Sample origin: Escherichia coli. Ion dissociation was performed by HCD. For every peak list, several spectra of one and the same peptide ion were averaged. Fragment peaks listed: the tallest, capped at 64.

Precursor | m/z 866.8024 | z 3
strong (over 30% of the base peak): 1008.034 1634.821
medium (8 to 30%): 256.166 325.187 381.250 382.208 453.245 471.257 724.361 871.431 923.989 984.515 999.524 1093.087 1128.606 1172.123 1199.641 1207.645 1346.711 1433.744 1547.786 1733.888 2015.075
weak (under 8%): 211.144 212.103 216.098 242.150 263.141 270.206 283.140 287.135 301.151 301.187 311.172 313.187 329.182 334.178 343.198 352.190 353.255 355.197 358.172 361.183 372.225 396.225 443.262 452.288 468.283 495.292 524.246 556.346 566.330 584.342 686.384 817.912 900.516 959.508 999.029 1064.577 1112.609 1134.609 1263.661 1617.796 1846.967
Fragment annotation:
361.183: y3+ +GER
524.246: y4+ +Y
724.361: y6+ +SL
871.431: y7+ +F
984.515: y8+ +I
1112.609: y9+ +K
1199.641: y10+ +S
1346.711: y11+ +F
1433.744: y12+ +S
1547.786: y13+ +N
1634.821: y14+ +S
817.912: y14++
1733.888: y15+ +V
1846.967: y16+ +L
923.989: y16++
959.508: y17++ +A
2015.075: y18+ +P
1008.034: y18++
1064.577: y19++ +L
1093.087: y20++ +G
1128.606: y21++ +A
1172.123: y22++ +S
1207.645: y23++ +A
256.166: b3+ +AIA
343.198: b4+ +S
471.257: b6+ +AG
584.342: b7+ +L
287.135: y2-NH3+
1617.796: y14-NH3+
999.029: y18-H2O++
999.524: y18-NH3++
325.187: b4-H2O+
396.225: b5-H2O+
453.245: b6-H2O+
566.330: b7-H2O+
443.262: a6+
556.346: a7+
211.144: int. LP
216.098: int. SAG
242.150: int. AGL
283.140: int. VSN-H2O
301.151: int. VSN
329.182: int. SAGL
334.178: int. LYG
381.250: int. PALV
468.283: int. PALVS
Possible sequences: {"AIASAGLPALVSNSFSKIFSLYGER": 0.99}
PTMs: none | Elemental formula: C119H188N30O35 | Monoisotopic mass: 2597.3853 Da | Intensity explained: 83% | Backbone bonds with an ion: 20 of 24 | Source protein: Aromatic-amino-acid aminotransferase (tyrB, P04693) | Taxon: Escherichia coli